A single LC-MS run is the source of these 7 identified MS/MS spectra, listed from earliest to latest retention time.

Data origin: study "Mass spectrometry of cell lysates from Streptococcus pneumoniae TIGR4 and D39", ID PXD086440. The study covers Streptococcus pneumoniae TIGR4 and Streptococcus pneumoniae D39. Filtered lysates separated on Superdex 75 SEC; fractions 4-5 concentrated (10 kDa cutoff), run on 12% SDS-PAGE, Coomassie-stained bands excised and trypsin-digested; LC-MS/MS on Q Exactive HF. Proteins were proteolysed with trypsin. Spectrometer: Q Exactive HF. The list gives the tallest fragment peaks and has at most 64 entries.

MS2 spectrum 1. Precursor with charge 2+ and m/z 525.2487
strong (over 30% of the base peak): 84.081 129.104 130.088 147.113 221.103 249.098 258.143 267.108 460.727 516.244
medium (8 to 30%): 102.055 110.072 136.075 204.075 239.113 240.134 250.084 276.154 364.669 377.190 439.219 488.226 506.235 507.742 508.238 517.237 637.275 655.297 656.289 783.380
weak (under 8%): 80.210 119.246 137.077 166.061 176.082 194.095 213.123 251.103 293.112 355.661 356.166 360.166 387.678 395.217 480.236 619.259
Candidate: EHKESYEK, probability 0.99
Mods: none; Organism: Streptococcus pneumoniae
Interpreted peaks: 84.081 is Imm-K-NH3, 102.055 is a1, 110.072 is Imm-H, 129.104 is y1-H2O, 130.088 is y1-NH3, 136.075 is Imm-Y, 137.077 is Imm-Y 13C, 147.113 is y1, 239.113 is a2, 249.098 is b2-H2O, 251.103 is internal-SY, 258.143 is y2-H2O, 267.108 is b2, 276.154 is y2, 293.112 is internal-YE, 377.190 is b3-H2O, 387.678 is b6(2+), 439.219 is y3, 460.727 is y7(2+), 506.235 is b4-H2O, 508.238 is y4-H2O, 516.244 is precursor-H2O(2+), 637.275 is y5-H2O, 655.297 is y5, 783.380 is y6

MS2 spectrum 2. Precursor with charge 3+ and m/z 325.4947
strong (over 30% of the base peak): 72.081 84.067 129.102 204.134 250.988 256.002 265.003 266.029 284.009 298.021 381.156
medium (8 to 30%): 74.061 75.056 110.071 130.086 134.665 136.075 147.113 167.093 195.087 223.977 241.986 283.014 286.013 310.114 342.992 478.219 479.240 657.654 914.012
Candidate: AGHDVQYGK, probability 0.90
Mods: none; Organism: Streptococcus pneumoniae
Interpreted peaks: 72.081 is Imm-V, 74.061 is y1(2+), 110.071 is Imm-H, 129.102 is y1-H2O, 130.086 is y1-NH3, 136.075 is Imm-Y, 147.113 is y1, 204.134 is y2, 310.114 is internal-GHD, 381.156 is b4

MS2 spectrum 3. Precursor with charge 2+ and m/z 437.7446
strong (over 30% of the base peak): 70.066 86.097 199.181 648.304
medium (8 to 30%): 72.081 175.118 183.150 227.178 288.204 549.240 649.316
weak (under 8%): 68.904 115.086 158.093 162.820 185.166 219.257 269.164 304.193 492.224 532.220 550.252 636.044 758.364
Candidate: LIVGGMER, probability 0.99
Mods: none; Organism: Streptococcus pneumoniae
Interpreted peaks: 72.081 is Imm-V, 86.097 is Imm-L/I, 158.093 is y1-NH3, 175.118 is y1, 199.181 is a2, 227.178 is b2, 492.224 is y4, 532.220 is y5-NH3, 549.240 is y5, 648.304 is y6

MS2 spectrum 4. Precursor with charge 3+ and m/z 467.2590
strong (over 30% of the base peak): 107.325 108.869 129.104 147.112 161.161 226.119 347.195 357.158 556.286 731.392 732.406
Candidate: KAPQMIAAELAEK, probability 0.90
Mods: none; Organism: Streptococcus pneumoniae
Interpreted peaks: 147.112 is y1, 226.119 is internal-PQ, 347.195 is y3, 357.158 is internal-PQM, 556.286 is b5, 731.392 is y7

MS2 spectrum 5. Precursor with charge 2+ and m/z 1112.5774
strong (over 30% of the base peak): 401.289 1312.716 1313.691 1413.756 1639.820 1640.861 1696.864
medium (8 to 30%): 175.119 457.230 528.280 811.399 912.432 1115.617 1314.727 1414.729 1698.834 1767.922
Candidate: KAEQAGPETPTPATETVDIIR, probability 0.90
Mods: none; Organism: Streptococcus pneumoniae
Interpreted peaks: 175.119 is y1, 401.289 is y3, 528.280 is b5, 811.399 is b8, 1312.716 is y12, 1413.756 is y13, 1696.864 is y16, 1767.922 is y17

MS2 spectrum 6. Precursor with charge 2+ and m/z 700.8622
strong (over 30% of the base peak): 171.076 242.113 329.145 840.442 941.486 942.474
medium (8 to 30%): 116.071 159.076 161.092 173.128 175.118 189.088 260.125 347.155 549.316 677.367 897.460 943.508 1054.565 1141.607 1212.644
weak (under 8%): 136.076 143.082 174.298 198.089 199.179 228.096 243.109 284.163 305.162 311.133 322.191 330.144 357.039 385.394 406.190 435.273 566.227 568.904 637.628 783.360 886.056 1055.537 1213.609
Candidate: TSASITYQNLFR, probability 0.99
Mods: none; Organism: Streptococcus pneumoniae
Interpreted peaks: 136.076 is Imm-Y, 159.076 is internal-SA, 161.092 is a2, 171.076 is b2-H2O, 175.118 is y1, 189.088 is b2, 242.113 is b3-H2O, 243.109 is internal-QN, 260.125 is b3, 305.162 is y2-NH3, 322.191 is y2, 329.145 is b4-H2O, 347.155 is b4, 435.273 is y3, 549.316 is y4, 677.367 is y5, 840.442 is y6, 941.486 is y7, 1054.565 is y8, 1141.607 is y9, 1212.644 is y10

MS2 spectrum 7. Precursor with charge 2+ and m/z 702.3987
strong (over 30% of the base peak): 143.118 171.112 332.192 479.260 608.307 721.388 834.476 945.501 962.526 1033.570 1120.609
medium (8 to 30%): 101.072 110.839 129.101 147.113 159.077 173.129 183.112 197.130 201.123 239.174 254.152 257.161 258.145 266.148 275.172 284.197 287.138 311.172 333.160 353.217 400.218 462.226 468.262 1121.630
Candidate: GLLSAQLLEFGQK, probability 0.99
Mods: none; Organism: Streptococcus pneumoniae
Interpreted peaks: 101.072 is Imm-Q, 129.101 is y1-H2O, 143.118 is a2, 147.113 is y1, 159.077 is internal-SA, 171.112 is b2, 173.129 is internal-LS-CO, 183.112 is internal-LS-H2O, 201.123 is internal-LS, 257.161 is y2-H2O, 258.145 is y2-NH3, 275.172 is y2, 284.197 is b3, 332.192 is y3, 353.217 is b4-H2O, 400.218 is internal-LSAQ, 462.226 is y4-NH3, 479.260 is y4, 608.307 is y5, 721.388 is y6, 834.476 is y7, 945.501 is y8-NH3, 962.526 is y8, 1033.570 is y9, 1120.609 is y10